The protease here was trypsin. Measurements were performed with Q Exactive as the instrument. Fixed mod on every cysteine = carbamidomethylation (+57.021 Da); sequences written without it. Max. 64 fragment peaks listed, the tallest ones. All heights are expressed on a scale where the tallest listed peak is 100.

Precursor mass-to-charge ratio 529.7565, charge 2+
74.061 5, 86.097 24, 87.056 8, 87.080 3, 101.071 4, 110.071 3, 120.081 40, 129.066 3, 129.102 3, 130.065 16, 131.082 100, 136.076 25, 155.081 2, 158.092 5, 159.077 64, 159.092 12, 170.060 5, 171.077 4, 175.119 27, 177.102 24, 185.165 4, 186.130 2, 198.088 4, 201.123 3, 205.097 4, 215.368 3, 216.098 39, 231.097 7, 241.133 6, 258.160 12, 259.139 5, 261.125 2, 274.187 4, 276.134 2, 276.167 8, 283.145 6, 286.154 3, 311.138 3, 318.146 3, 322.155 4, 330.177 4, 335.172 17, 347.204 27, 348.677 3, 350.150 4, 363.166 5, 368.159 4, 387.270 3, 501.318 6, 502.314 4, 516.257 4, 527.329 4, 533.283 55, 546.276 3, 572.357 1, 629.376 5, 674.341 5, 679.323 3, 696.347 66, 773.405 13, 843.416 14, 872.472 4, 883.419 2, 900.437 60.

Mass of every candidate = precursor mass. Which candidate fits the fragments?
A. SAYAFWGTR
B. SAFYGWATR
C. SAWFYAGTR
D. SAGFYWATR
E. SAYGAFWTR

D, that is, SAGFYWATR. Compare the matched b and y ions: 4 for A, 6 for B, 4 for C, 11 for D and 4 for E.

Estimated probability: 99%
Identified fragments: 74.06 imm(T), 101.07 int. AG-CO, 120.08 imm(F), 129.07 int. AG, 131.08 a2, 136.08 imm(Y), 158.09 y1-NH3, 159.08 b2, 159.09 imm(W), 175.12 y1, 177.10 int. GF-CO, 198.09 b3-H2O, 205.10 int. GF, 216.10 b3, 259.14 y2-NH3, 276.13 int. AGF, 276.17 y2, 283.15 int. FY-CO, 311.14 int. FY, 322.16 int. YW-CO, 330.18 y3-NH3, 335.17 a4, 347.20 y3, 348.68 y5++, 350.15 int. YW, 363.17 b4, 368.16 int. GFY, 516.26 y4-NH3, 533.28 y4, 679.32 y5-NH3, 696.35 y5, 843.42 y6, 900.44 y7